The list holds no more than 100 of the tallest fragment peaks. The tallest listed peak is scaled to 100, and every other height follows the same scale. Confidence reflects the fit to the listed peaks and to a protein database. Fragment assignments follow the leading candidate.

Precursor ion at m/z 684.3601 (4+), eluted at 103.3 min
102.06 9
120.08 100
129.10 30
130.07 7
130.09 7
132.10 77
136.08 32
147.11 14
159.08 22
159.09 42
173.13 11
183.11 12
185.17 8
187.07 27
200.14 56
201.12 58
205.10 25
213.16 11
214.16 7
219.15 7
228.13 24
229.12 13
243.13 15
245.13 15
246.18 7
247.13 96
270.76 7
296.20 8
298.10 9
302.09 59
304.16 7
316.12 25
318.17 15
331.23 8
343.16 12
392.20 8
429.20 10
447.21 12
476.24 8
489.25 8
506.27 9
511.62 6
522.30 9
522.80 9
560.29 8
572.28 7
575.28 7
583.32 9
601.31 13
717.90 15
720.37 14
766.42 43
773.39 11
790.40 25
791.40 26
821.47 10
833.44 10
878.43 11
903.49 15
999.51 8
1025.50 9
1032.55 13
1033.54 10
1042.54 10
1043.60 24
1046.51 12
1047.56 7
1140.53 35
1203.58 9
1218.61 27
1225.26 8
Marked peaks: 147.11 y1 +K | 331.23 y3 +IA | 583.32 y5 +HD | 720.37 y6 +H | 1043.60 y9 +PII | 522.30 y9 2+ | 717.90 y12 2+ +PFF | 766.42 y13 2+ +P | 205.10 b2 +FG | 304.16 b3 +V | 1203.58 b10 | 129.10 y1-H2O | 130.09 y1-NH3 | 200.14 y2-H2O | 201.12 y2-NH3 | 489.25 int. PPFF | 120.08 imm. F | 159.09 imm. W | 522.80 y9 2+ 13C
Likeliest peptide: FGVQIDDKNWPPFFPIIHHDIAK
ID confidence: 0.90
Chemical formula: C132H188N32O32
Monoisotopic mass: 2733.4067 Da
Mass error: +1.7 ppm
Share of listed intensity explained: 36%
Bonds covered: 9 of 22
Precursor neutral mass: 2733.411 Da

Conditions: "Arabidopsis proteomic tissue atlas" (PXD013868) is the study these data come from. Source species: Arabidopsis thaliana. Proteins were subjected to digestion with trypsin. How were the spectra acquired? On Q Exactive HF, using HCD.